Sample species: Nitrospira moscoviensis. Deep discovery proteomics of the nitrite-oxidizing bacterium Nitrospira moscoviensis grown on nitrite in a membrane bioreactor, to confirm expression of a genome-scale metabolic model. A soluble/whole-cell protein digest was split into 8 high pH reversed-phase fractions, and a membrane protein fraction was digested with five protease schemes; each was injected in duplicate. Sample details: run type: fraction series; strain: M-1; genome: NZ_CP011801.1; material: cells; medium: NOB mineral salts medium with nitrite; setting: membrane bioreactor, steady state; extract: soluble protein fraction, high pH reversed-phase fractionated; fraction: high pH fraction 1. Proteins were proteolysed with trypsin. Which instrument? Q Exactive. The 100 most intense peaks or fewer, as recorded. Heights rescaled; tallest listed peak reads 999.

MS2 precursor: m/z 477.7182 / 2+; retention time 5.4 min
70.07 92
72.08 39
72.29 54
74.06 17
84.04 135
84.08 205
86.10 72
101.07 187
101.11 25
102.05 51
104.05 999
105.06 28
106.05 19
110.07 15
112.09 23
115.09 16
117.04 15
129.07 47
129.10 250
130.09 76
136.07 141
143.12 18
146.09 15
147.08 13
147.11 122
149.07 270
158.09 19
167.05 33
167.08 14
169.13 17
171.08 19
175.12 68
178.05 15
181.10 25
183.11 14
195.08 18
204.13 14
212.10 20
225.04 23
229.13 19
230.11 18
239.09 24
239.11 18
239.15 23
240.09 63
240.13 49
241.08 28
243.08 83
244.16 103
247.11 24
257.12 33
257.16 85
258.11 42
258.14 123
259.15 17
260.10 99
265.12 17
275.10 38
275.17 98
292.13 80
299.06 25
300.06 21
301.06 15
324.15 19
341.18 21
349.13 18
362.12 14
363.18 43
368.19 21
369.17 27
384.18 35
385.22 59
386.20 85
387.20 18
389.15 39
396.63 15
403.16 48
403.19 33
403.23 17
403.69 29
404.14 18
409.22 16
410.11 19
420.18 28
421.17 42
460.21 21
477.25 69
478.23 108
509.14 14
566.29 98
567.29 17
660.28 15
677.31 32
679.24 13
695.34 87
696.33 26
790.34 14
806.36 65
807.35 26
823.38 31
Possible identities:
1. MQEYQQK, 98%
PTMs: none; Formula: C40H63N11O14S; Calculated mass: 953.4277 Da; Mass error: -6.1 ppm; Explained intensity: 64%; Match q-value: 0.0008; Protein match: Putative Outer membrane chaperone Skp (Modular protein) (NITMOv2_3539, A0A0K2GG71); Position in protein: 161-167; Protein's organism: Nitrospira moscoviensis; Order not shown by the fragments: M1-Q2, Y4-Q5
Explained peaks:
immonium E-18 84.04
immonium K-17 84.08
immonium Q 101.07
immonium K 101.11
immonium E 102.05
immonium M 104.05
immonium M M+1 105.06
y1-18 129.10
y1-17 130.09
immonium Y 136.07
y1 147.11
int QQ-28 229.13
int QE-28 230.11
int QE-18 240.09
b2-17 243.08
int QQ 257.12
y2-18 257.16
int QE 258.11
y2-17 258.14
y2-17 M+1 259.15
b2 260.10
y2 275.17
int YQ 292.13
y3-18 385.22
y3-17 386.20
y3-17 M+1 387.20
b3 389.15
int QEY-18 403.16
y6-18^2+ 403.19
y6-18^2+ M+1 403.69
int YQQ 420.18
int QEY 421.17
y4 566.29
y4 M+1 567.29
y5-18 677.31
y5 695.34
y6-17 806.36